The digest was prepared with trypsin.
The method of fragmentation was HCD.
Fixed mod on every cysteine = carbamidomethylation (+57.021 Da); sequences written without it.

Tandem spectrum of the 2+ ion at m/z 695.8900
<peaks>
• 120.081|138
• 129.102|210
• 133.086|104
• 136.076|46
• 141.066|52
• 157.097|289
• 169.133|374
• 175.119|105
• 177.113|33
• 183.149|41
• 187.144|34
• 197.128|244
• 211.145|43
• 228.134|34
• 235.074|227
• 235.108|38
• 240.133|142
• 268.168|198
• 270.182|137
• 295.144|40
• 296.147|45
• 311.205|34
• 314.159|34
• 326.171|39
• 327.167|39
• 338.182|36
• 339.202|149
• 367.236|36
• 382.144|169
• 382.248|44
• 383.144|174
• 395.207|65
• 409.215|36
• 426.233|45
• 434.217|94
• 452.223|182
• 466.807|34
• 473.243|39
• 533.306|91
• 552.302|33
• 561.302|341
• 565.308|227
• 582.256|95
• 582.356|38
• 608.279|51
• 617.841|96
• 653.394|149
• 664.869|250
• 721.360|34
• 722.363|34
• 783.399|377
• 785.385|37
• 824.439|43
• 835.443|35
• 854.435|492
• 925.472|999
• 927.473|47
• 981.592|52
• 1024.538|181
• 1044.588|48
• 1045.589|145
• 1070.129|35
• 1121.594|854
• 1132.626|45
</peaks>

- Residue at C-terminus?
  It is arginine (R).

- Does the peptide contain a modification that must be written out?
  Yes. Present: carbamylation on the N-terminus.

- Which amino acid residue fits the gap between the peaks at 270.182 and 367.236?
  Peak-to-peak difference 97.054; matches proline (P), residue mass 97.053.

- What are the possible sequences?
  [+43.0058]-ILPVAASYSAVTR
Confidence: 99%

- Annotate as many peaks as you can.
  a1 (129.102), Y immonium (136.076), b1 (157.097), internal PV-CO (169.133), y1 (175.119), internal LP-CO (183.149), internal PV (197.128), internal LP (211.145), internal PVA (268.168), b2 (270.182), internal PVAA (339.202), b3 (367.236), internal PVAAS (426.233), y5 (533.306), y11-H2O²⁺ (552.302), y11²⁺ (561.302), y12²⁺ (617.841), y7 (783.399), y8 (854.435), y9 (925.472), y10 (1024.538), y11 (1121.594)

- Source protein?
  Gamma-tubulin complex component 2 (TUBGCP2, Q9BSJ2), residues 263 to 275.

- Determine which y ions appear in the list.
  y1, y5, y7, y8, y9, y10, y11 and y12.

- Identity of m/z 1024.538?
  The peak at m/z 1024.538 is the ion y10, which here means the last 10 residues (VAASYSAVTR), charge 1+.

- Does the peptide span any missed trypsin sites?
  Count: 0.